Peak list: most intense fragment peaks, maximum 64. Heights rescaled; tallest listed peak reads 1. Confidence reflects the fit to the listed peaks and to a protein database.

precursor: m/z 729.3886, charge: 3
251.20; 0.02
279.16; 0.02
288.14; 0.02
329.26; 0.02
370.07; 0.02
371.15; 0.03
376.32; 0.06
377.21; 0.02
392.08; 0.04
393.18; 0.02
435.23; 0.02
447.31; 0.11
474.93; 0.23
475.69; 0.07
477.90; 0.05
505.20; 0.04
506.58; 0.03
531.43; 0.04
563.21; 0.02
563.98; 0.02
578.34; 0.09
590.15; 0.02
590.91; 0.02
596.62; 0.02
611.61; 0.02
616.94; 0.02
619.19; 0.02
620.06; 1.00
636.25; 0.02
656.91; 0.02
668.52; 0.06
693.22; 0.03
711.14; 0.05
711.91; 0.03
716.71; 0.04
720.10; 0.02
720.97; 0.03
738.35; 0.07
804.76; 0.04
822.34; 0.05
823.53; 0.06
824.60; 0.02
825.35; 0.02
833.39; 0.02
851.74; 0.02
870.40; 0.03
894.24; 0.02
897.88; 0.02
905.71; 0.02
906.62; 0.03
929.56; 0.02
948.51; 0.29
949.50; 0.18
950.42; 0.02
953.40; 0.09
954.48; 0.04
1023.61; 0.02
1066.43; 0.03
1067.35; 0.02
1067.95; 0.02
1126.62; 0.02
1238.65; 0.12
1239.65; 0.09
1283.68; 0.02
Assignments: 376.32 y1 +K(+229.16); 447.31 y2 +A; 578.34 y3 +M; 738.35 y4 +C(+57.02); 948.51 y6 +PI; 474.93 y6(2+); 531.43 y7(2+) +L; 563.21 b8(2+); 1238.65 b9 +L; 620.06 b9(2+); 668.52 b10(2+) +P; 870.40 b13(2+) +IC(+57.02)M; 377.21 y1 iso1; 949.50 y6 iso1; 1239.65 b9 iso1
ID: (+229.16)-YTQQGFGNLPIC(+57.02)MAK(+229.16), 99%
Mods: a TMT 6/10/11-plex tag on the N-terminus, carbamidomethylation on C12 and a TMT 6/10/11-plex tag on K15 | Formula: C92[13C]8H158N22[15N]2O26S2 | Calculated mass: 2185.1430 Da | Backbone bonds with an ion: 7 of 14 | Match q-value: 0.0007

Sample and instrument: The study's record names Homo sapiens and Mus musculus. Experimental condition: material: sorted blood reticulocytes; method: TMT multiplexed, SPS-MS3 with FAIMS; fraction: BPRP fraction 04. The peptides result from digestion with trypsin. Which fragmentation method? CID. Low-resolution MS/MS; allow 0.5 m/z on fragment masses.